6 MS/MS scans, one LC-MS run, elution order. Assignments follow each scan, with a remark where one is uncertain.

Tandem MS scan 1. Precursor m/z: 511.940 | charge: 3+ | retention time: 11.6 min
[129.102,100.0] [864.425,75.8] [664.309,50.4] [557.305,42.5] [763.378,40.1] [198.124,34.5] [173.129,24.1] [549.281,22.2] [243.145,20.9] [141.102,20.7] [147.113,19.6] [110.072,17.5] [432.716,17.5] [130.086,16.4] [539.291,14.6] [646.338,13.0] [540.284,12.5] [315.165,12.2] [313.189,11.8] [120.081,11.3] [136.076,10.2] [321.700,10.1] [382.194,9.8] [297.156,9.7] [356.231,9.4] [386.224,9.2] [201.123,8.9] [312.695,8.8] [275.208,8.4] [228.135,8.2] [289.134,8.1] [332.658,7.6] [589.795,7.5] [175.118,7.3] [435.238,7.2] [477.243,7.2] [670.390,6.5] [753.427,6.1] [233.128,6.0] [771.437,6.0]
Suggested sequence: (cam)-GKINSITVDNC(cam)KK, medium, 70%
Matched peaks:
147.113,y1 +K
275.208,y2 +K
435.238,y3 +C(cam)
549.281,y4 +N
664.309,y5 +D
332.658,y5^2
763.378,y6 +V
382.194,y6^2
864.425,y7 +T
432.716,y7^2
589.795,y10^2 +NSI
646.338,y11^2 +I
243.145,b2 +(cam)-GK
356.231,b3 +I
557.305,b5 +NS
670.390,b6 +I
771.437,b7 +T
386.224,b7^2
129.102,y1-H2O
130.086,y1-NH3
539.291,b5-H2O
540.284,b5-NH3
753.427,b7-H2O
173.129,int SI-CO
201.123,int SI
228.135,int IN
289.134,int C(cam)K
297.156,int INS-H2O
315.165,int INS

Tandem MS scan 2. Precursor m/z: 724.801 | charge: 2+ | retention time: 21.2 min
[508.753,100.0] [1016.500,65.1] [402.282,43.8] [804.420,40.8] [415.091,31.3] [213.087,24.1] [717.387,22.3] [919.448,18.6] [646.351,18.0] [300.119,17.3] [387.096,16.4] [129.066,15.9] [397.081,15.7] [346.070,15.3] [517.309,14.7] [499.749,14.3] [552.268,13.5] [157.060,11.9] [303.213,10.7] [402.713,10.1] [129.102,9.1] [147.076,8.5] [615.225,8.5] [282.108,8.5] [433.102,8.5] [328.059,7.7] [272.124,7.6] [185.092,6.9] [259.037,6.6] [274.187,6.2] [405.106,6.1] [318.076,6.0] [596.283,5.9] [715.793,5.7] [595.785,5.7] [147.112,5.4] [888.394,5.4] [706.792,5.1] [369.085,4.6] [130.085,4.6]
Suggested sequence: C(pyrocam)DSSPDSAEDVRK, medium, 75%
Matched peaks:
147.112,y1 +K
303.213,y2 +R
402.282,y3 +V
517.309,y4 +D
646.351,y5 +E
717.387,y6 +A
804.420,y7 +S
402.713,y7^2
919.448,y8 +D
1016.500,y9 +P
508.753,y9^2
552.268,y10^2 +S
595.785,y11^2 +S
259.037,b2 +C(pyrocam)D
346.070,b3 +S
433.102,b4 +S
129.102,y1-H2O
130.085,y1-NH3
499.749,y9-H2O^2
328.059,b3-H2O
415.091,b4-H2O
318.076,a3
405.106,a4
715.793,p-H2O^2
185.092,int SP
213.087,int PD
272.124,int SSP
282.108,int SPD-H2O
300.119,int SPD
615.225,int PDSAED
596.283,y11^2 M+1

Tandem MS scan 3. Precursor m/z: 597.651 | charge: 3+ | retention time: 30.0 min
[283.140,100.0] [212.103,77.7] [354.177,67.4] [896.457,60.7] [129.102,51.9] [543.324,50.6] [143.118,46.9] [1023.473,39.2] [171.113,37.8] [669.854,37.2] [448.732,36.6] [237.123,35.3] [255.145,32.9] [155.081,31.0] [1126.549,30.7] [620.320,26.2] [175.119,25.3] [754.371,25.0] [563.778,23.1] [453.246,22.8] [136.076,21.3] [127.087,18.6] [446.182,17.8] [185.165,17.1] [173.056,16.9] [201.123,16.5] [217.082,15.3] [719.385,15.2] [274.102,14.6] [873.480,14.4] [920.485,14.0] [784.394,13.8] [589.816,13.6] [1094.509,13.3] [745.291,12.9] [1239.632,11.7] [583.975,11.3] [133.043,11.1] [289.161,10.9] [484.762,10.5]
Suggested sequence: (+26)-AGGAAVVITEPEHTKER, fairly high, 90%
Matched peaks:
175.119,y1 +R
896.457,y7
448.732,y7^2
1126.549,y9 +TE
563.778,y9^2
1239.632,y10 +I
620.320,y10^2
669.854,y11^2 +V
719.385,y12^2 +V
155.081,b2 +(+26)-AG
212.103,b3 +G
283.140,b4 +A
354.177,b5 +A
453.246,b6 +V
127.087,a2
255.145,a4
143.118,int AV-CO
171.113,int AV

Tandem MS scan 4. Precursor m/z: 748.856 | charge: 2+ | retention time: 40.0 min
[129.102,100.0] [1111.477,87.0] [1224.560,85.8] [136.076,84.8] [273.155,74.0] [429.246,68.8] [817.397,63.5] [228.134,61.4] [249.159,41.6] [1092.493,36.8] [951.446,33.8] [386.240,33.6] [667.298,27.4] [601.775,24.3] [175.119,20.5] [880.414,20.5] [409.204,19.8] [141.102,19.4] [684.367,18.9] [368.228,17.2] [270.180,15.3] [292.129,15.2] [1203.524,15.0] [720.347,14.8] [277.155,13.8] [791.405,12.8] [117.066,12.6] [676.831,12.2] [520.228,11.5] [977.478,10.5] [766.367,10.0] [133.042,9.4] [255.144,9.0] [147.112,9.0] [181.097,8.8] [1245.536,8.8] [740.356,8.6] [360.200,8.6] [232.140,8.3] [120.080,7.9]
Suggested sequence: (cam)-SKIC(cam)ANVFC(cam)GAGR, medium, 75% / SK(cam)IC(cam)ANVFC(cam)GAGR, very low, 5%
Matched peaks (top candidate):
175.119,y1 +R
232.140,y2 +G
360.200,y4 +GA
520.228,y5 +C(cam)
667.298,y6 +F
766.367,y7 +V
880.414,y8 +N
951.446,y9 +A
1111.477,y10 +C(cam)
1224.560,y11 +I
676.831,y12^2 +K
273.155,b2 +(cam)-SK
386.240,b3 +I
977.478,b8
255.144,b2-H2O
368.228,b3-H2O
117.066,a1
120.080,imm F
133.042,imm C(cam)

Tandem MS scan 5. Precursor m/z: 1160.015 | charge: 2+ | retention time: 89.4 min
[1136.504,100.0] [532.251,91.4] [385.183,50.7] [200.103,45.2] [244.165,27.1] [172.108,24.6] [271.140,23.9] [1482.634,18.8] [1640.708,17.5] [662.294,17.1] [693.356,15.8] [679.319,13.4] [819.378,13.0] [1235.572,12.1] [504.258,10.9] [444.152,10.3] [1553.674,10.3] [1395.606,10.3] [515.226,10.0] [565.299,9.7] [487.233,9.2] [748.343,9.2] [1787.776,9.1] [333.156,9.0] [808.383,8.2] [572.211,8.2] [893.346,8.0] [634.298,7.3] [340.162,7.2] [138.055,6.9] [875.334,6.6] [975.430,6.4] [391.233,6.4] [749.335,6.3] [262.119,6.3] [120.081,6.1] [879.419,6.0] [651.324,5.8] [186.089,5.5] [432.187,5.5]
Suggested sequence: (cam)-AAANFFSASC(cam)VPC(cam)ADQSSFPK, medium, 75%
Matched peaks:
244.165,y2 +PK
391.233,y3 +F
565.299,y5 +SS
693.356,y6 +Q
808.383,y7 +D
879.419,y8 +A
1136.504,y10 +PC(cam)
1235.572,y11 +V
1395.606,y12 +C(cam)
1482.634,y13 +S
1553.674,y14 +A
1640.708,y15 +S
1787.776,y16 +F
200.103,b2 +(cam)-AA
271.140,b3 +A
385.183,b4 +N
532.251,b5 +F
679.319,b6 +F
515.226,b5-NH3
662.294,b6-NH3
748.343,b7-H2O
819.378,b8-H2O
172.108,a2
504.258,a5
651.324,a6
186.089,int AN
262.119,int NF
333.156,int ANF
444.152,int PC(cam)AD
572.211,int PC(cam)ADQ
120.081,imm F

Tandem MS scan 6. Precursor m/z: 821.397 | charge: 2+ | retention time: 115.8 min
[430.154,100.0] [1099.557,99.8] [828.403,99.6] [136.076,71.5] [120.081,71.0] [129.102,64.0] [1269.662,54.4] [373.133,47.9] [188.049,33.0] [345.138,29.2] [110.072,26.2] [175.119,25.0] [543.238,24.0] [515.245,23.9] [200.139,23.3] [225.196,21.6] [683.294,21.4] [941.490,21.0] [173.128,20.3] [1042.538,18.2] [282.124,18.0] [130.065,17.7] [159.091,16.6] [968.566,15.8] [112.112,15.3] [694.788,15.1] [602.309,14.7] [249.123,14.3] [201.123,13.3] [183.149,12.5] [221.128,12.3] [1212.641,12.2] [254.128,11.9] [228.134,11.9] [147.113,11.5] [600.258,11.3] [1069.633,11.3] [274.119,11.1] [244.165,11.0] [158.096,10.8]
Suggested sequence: (+26)-C(cam)WGIGTIPEAC(cam)PVR, fairly high, 85%
Matched peaks:
175.119,y1 +R
602.309,y5
828.403,y7 +PE
941.490,y8 +I
1042.538,y9 +T
1099.557,y10 +G
1212.641,y11 +I
1269.662,y12 +G
373.133,b2 +(+26)-C(cam)W
430.154,b3 +G
543.238,b4 +I
600.258,b5 +G
683.294,b6-H2O
345.138,a2
515.245,a4
228.134,int GIG
159.091,imm W

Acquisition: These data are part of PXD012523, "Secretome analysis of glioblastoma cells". The analysed material came from Homo sapiens. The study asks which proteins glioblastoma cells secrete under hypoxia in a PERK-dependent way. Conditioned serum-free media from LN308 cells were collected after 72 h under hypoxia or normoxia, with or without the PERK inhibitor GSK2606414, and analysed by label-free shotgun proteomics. Sample conditions: strain: LN308 glioblastoma cell line; material: conditioned medium (secretome); medium: serum-free DMEM; extract: ethanol-precipitated proteins, tryptic digest. Proteins were subjected to digestion with trypsin. Recorded with HCD fragmentation (instrument: Q Exactive).